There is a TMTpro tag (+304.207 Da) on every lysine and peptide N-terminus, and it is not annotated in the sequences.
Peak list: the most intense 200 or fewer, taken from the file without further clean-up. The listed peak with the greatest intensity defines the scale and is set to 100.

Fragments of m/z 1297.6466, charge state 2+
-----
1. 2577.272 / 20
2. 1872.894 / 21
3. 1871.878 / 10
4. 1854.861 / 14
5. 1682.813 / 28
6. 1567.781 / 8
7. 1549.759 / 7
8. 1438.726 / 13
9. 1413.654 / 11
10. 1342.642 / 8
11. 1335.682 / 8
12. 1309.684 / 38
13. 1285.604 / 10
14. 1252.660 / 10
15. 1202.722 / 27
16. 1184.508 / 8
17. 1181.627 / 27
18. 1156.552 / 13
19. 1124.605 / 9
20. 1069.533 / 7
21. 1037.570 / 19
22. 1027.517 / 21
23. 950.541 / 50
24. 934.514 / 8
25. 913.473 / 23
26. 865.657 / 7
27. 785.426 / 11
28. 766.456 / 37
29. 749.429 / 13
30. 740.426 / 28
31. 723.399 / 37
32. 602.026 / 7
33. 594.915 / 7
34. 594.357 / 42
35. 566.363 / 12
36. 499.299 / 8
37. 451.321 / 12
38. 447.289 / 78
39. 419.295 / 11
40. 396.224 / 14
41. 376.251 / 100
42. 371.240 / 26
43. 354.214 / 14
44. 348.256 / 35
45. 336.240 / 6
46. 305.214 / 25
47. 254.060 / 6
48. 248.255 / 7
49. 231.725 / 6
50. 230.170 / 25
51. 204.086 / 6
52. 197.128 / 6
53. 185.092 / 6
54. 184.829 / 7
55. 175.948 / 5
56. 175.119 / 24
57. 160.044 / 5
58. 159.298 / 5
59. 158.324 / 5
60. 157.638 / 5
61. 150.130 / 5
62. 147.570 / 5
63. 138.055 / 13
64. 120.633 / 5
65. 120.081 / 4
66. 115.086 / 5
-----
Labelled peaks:
  175.119 y1+
  371.240 y3+
  499.299 y4+
  766.456 y7+
  950.541 y9+
  1037.570 y10+
  1124.605 y11+
  1181.627 y12+
  1252.660 y13+
  1309.684 y14+
  1438.726 y15+
  1567.781 y16+
  1871.878 y18+
  376.251 b1+
  447.289 b2+
  594.357 b3+
  723.399 b4+
  913.473 b5+
  1027.517 b6+
  1156.552 b7+
  1285.604 b8+
  1413.654 b10+
  354.214 y3-NH3+
  749.429 y7-NH3+
  1549.759 y16-H2O+
  1854.861 y18-NH3+
  348.256 a1+
  419.295 a2+
  566.363 a3+
  185.092 internal SP
  197.128 internal PV
  396.224 internal PGLQ
  120.081 imm. F
  305.214 whole tag
  1872.894 y18+ M+1
Candidates, best first:
  AAFEW[+3.9949]NEEGAGSSPSPGLQPVR: 90%
Mods: oxidation to kynurenine on W5 | Formula: C107[13C]7H173N29[15N]2O38 | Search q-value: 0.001 | Neutral mass: 2593.279 Da | Order taken from the database: P14-S15, P16-L18, P20-V21

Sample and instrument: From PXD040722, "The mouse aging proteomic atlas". The sample was taken from Mus musculus. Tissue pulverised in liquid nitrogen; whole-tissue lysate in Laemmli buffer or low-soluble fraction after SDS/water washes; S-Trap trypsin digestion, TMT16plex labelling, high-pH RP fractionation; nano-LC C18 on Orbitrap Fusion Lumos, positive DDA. Conditions of this sample: strain: C57BL/6J; genotype: wild type; mixed in run: ages 6, 15, 24 and 30 months. The sample was digested using trypsin. Acquisition was done on Orbitrap Fusion Lumos.